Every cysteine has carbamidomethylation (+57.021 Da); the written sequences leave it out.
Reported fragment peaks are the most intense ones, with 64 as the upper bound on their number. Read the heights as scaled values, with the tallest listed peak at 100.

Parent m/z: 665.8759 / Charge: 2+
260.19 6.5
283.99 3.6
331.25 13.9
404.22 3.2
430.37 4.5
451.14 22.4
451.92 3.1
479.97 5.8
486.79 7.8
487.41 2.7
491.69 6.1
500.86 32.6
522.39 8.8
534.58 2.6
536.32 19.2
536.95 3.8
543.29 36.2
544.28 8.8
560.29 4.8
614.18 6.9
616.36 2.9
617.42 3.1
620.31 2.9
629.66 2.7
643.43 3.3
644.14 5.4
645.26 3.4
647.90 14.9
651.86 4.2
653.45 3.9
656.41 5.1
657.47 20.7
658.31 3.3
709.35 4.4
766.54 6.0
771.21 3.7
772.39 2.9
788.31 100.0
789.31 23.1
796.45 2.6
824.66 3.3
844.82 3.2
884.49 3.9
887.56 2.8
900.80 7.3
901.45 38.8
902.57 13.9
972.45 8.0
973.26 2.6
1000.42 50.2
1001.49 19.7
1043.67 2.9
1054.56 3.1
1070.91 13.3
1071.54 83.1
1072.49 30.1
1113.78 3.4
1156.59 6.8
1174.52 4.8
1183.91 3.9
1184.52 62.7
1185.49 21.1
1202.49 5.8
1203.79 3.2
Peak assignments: y2+ (260.19), y3+ (331.25), y4+ (430.37), y5+ (543.29), y10+ (1174.52), b4+ (560.29), b6+ (788.31), b7+ (901.45), b7++ (451.14), b8+ (1000.42), b8++ (500.86), b9+ (1071.54), b9++ (536.32), b10+ (1184.52), b5-NH3+ (656.41), b6-NH3+ (771.21), b7-NH3+ (884.49), b9-NH3+ (1054.56), a8+ (972.45), y5+ isotope (544.28), b6+ isotope (789.31), b7+ isotope (902.57), b8+ isotope (1001.49), b9+ isotope (1072.49), b10+ isotope (1185.49)
Interpretation: RCGWLDIVALK
Certainty: firm
Chemical formula: C60H99N17O15S; Error: +10.9 ppm; Share of listed intensity explained: 76%; Bonds covered: 7 of 10; Precursor neutral mass: 1329.737 Da; Order taken from the database: C2-W4, L5-D6

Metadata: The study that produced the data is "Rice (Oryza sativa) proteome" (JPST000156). Organism of origin: Oryza sativa. Sample conditions: material: undifferentiated cultured cells; extract: tryptic digest; fraction: IEF fraction 5. The protein sample was treated with trypsin for digestion. The measurements were made on LTQ Orbitrap. Low-resolution MS/MS; allow 0.5 m/z on fragment masses.